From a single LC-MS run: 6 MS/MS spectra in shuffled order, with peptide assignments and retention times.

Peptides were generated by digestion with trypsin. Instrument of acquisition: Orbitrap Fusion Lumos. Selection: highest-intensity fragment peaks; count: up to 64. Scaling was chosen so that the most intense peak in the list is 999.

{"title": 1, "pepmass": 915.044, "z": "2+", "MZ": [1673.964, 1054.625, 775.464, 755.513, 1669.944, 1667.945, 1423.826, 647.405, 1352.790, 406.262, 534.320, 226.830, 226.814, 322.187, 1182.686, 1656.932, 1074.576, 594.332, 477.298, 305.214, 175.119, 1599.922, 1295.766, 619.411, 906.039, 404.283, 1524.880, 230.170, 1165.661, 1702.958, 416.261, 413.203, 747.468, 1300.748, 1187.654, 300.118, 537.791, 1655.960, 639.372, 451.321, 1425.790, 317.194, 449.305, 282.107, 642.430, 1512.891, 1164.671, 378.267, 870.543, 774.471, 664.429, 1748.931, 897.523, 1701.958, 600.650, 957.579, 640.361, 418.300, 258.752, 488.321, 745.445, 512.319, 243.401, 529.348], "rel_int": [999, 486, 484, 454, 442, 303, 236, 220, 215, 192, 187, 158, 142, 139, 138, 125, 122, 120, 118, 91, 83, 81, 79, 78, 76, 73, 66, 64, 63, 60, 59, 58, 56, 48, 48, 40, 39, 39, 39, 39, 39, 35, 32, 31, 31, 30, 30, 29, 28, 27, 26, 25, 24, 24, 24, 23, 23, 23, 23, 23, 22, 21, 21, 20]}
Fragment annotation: 175.119 -> y1, 317.194 -> y3, 416.261 -> y4, 529.348 -> y5, 642.430 -> y6, 755.513 -> y7, 870.543 -> y8, 957.579 -> y9, 1054.625 -> y10, 1182.686 -> y11, 1295.766 -> y12, 1352.790 -> y13, 1423.826 -> y14, 406.262 -> b1, 477.298 -> b2, 534.320 -> b3, 647.405 -> b4, 775.464 -> b5, 1074.576 -> b8, 1187.654 -> b9, 1300.748 -> b10, 1512.891 -> b12, 512.319 -> y5-17, 1164.671 -> y11-18, 1165.661 -> y11-17, 449.305 -> a2, 619.411 -> a4, 747.468 -> a5, 906.039 -> precursor-18(2+), 282.107 -> internal PSD-18, 300.118 -> internal PSD, 413.203 -> internal PSDL, 639.372 -> internal PSDLII, 305.214 -> intact tag
Likeliest peptide: [TMTpro]-TAGLQPSDLIIVAAR
P(correct): 99%
tR = 81.7 min

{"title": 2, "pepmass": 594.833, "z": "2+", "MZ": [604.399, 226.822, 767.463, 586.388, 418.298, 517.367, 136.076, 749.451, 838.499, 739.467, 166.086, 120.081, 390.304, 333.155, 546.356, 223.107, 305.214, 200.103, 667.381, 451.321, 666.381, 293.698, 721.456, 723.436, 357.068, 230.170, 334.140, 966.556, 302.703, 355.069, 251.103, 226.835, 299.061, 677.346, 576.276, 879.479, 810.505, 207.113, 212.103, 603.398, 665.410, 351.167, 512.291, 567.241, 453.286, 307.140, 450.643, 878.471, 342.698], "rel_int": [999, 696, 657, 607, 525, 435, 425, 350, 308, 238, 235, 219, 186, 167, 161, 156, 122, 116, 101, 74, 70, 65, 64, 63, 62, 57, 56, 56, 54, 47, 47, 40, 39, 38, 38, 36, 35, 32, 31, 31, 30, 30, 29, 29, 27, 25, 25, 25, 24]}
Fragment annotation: 166.086 -> y1, 223.107 -> y2, 351.167 -> y3, 418.298 -> b1, 517.367 -> b2, 604.399 -> b3, 767.463 -> b4, 838.499 -> b5, 966.556 -> b6, 333.155 -> y3-18, 334.140 -> y3-17, 586.388 -> b3-18, 749.451 -> b4-18, 390.304 -> a1, 739.467 -> a4, 810.505 -> a5, 200.103 -> internal AQ, 251.103 -> internal SY, 120.081 -> imm F, 136.076 -> imm Y, 305.214 -> intact tag
Likeliest peptide: [TMTpro]-IVSYAQGF
P(correct): 99%
tR = 78.0 min

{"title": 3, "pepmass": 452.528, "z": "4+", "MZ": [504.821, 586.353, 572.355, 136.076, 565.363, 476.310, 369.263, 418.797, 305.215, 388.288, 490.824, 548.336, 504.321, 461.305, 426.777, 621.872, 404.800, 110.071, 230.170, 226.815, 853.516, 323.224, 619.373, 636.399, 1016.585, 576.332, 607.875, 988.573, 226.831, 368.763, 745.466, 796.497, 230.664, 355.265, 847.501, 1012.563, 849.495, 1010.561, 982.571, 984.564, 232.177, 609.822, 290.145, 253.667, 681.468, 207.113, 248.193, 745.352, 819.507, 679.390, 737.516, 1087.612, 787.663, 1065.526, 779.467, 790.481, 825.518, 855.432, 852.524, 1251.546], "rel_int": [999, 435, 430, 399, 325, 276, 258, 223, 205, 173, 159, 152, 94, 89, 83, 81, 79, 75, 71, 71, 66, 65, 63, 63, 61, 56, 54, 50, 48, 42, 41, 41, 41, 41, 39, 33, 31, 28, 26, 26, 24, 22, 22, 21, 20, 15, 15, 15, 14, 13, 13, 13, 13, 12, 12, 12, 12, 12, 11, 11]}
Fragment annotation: 565.363 -> y2, 636.399 -> y3, 737.516 -> b1, 369.263 -> b1(2+), 418.797 -> b2(2+), 476.310 -> b3(2+), 504.821 -> b4(2+), 586.353 -> b5(2+), 621.872 -> b6(2+), 548.336 -> y2-17, 619.373 -> y3-17, 136.076 -> imm Y, 305.215 -> intact tag
Likeliest peptide: [TMTpro]-K[TMTpro]VN[Deamidated]GYANK[TMTpro]
P(correct): 99%
tR = 43.2 min

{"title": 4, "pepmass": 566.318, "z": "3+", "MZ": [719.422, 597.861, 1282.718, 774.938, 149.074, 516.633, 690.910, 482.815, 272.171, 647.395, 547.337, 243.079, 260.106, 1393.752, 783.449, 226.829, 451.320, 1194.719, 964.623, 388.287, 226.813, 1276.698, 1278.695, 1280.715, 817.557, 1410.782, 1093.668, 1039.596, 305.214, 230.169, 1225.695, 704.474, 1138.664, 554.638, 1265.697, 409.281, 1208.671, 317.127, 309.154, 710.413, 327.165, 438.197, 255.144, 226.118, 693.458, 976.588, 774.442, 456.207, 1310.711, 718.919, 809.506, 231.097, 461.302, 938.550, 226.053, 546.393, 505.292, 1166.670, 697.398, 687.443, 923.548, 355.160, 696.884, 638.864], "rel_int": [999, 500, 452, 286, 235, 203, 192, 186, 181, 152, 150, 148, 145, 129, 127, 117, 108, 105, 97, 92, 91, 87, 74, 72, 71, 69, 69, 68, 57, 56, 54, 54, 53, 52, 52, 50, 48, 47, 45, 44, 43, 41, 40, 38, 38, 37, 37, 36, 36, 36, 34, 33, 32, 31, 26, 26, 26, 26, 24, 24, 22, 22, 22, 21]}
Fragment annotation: 272.171 -> y2, 704.474 -> y3, 817.557 -> y4, 409.281 -> y4(2+), 964.623 -> y5, 482.815 -> y5(2+), 1093.668 -> y6, 547.337 -> y6(2+), 1194.719 -> y7, 597.861 -> y7(2+), 647.395 -> y8(2+), 690.910 -> y9(2+), 719.422 -> y10(2+), 783.449 -> y11(2+), 260.106 -> b2, 317.127 -> b3, 255.144 -> y2-17, 687.443 -> y3-17, 710.413 -> y10-18(2+), 774.442 -> y11-18(2+), 774.938 -> y11-17(2+), 243.079 -> b2-17, 231.097 -> internal TE, 546.393 -> internal LK[TMTpro], 693.458 -> internal FLK[TMTpro], 305.214 -> intact tag
Likeliest peptide: MQGSVTEFLK[TMTpro]PR
P(correct): 99%
tR = 61.2 min

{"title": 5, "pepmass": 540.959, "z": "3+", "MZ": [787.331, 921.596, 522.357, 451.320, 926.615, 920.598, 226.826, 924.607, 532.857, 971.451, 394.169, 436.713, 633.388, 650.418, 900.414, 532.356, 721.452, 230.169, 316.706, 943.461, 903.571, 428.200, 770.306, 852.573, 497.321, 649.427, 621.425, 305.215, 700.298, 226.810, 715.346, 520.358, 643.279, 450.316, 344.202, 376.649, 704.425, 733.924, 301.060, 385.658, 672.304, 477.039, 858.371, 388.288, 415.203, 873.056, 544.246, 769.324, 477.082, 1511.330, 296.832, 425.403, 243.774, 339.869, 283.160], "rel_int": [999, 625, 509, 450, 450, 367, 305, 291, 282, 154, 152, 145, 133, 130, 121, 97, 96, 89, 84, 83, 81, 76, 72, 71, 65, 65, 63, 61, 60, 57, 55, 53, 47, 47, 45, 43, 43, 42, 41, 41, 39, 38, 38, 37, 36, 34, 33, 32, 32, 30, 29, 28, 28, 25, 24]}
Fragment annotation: 451.320 -> y1, 522.357 -> y2, 650.418 -> y3, 721.452 -> y4, 415.203 -> b4, 544.246 -> b5, 672.304 -> b6, 787.331 -> b7, 394.169 -> b7(2+), 900.414 -> b8, 971.451 -> b9, 633.388 -> y3-17, 704.425 -> y4-17, 769.324 -> b7-18, 770.306 -> b7-17, 385.658 -> b7-17(2+), 943.461 -> a9, 305.215 -> intact tag
Likeliest peptide: SGNREQDIAQAK[TMTpro]
P(correct): 99%
tR = 30.7 min

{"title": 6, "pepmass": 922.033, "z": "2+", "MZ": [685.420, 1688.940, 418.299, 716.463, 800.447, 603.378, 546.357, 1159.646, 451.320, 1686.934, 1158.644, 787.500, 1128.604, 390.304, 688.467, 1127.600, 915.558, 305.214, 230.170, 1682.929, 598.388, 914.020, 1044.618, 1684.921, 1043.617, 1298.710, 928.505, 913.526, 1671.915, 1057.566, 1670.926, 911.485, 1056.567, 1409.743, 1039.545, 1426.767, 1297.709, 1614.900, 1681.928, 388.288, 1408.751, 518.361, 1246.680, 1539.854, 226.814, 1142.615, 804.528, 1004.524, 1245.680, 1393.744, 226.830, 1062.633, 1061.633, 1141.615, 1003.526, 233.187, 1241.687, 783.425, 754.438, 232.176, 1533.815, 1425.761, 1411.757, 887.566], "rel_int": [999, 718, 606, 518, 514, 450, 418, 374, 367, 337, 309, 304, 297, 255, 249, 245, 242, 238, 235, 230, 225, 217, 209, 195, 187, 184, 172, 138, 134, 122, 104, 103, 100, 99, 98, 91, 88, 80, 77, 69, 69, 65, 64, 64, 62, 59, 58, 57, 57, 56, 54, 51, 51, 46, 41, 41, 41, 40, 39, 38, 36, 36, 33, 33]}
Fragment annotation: 451.320 -> y1, 598.388 -> y2, 685.420 -> y3, 800.447 -> y4, 928.505 -> y5, 1056.567 -> y6, 1127.600 -> y7, 1297.709 -> y9, 1425.761 -> y10, 418.299 -> b1, 546.357 -> b2, 603.378 -> b3, 716.463 -> b4, 787.500 -> b5, 915.558 -> b6, 1043.617 -> b7, 1158.644 -> b8, 1245.680 -> b9, 783.425 -> y4-17, 911.485 -> y5-17, 1039.545 -> y6-17, 1408.751 -> y10-17, 1141.615 -> b8-17, 390.304 -> a1, 518.361 -> a2, 688.467 -> a4, 887.566 -> a6, 913.526 -> precursor-17(2+), 305.214 -> intact tag, 914.020 -> precursor-17(2+) M+1, 1044.618 -> b7 M+1, 1057.566 -> y6 M+1, 1128.604 -> y7 M+1, 1142.615 -> b8-17 M+1, 1159.646 -> b8 M+1, 1246.680 -> b9 M+1, 1409.743 -> y10-17 M+1
Likeliest peptide: [TMTpro]-LQGIAQQN[Deamidated]SFK[TMTpro]
P(correct): 99%
tR = 63.8 min